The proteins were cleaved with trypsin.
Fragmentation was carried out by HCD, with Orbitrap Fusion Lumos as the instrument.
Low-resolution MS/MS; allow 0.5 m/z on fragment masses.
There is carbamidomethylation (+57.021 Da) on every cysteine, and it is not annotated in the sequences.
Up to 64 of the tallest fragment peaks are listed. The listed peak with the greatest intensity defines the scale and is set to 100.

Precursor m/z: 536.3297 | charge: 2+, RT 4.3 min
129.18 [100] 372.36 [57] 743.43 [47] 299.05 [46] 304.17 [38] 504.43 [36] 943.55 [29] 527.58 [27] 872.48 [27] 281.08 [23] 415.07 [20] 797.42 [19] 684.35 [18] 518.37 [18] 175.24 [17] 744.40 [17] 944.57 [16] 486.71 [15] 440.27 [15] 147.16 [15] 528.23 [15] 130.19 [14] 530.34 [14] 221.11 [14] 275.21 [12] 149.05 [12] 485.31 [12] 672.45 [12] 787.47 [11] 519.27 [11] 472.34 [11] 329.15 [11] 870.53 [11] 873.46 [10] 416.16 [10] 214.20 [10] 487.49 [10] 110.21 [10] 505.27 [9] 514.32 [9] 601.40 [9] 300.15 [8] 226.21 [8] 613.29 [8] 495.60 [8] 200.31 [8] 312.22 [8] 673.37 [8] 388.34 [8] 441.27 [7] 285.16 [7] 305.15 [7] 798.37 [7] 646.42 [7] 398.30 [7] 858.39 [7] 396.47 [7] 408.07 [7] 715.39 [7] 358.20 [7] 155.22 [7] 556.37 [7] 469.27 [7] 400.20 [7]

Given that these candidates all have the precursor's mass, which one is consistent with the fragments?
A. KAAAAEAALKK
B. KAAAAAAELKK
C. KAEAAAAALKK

Candidate C: KAEAAAAALKK.

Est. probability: 99%
What each peak is: {"147.16": "y1", "275.21": "y2", "388.34": "y3", "530.34": "y5", "601.40": "y6", "672.45": "y7", "743.43": "y8", "372.36": "y8 2+", "872.48": "y9", "943.55": "y10", "472.34": "y10 2+", "200.31": "b2", "329.15": "b3", "400.20": "b4", "613.29": "b7", "684.35": "b8", "797.42": "b9", "129.18": "y1-H2O", "312.22": "b3-NH3", "514.32": "a6", "527.58": "precursor-H2O 2+", "744.40": "y8 iso1", "798.37": "b9 iso1", "873.46": "y9 iso1", "944.57": "y10 iso1"}